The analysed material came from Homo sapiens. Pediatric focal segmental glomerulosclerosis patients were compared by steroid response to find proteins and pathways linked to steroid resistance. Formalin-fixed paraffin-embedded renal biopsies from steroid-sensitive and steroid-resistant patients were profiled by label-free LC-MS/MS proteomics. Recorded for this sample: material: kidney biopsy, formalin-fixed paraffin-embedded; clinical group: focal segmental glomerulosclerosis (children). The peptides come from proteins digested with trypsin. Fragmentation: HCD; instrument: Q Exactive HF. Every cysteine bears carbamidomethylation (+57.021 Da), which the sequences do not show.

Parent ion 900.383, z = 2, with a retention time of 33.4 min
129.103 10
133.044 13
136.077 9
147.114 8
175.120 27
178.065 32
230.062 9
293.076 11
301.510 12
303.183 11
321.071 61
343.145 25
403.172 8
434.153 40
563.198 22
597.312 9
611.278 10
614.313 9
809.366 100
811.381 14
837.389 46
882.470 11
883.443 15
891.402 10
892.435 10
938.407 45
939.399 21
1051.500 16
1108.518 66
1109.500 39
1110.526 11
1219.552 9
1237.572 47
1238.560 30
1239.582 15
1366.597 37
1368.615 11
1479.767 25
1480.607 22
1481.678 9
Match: CCLEEGLEPTCFER (99%)
Share of listed intensity explained: 53% | Order not shown by the fragments: P9-E13
Peaks accounted for: 133.044 is a1+ | 175.120 is y1+ | 293.076 is a2+ | 321.071 is b2+ | 434.153 is b3+ | 563.198 is b4+ | 809.366 is y6+ | 938.407 is y7+ | 1051.500 is y8+ | 1108.518 is y9+ | 1219.552 is y10-H2O+ | 1237.572 is y10+ | 1366.597 is y11+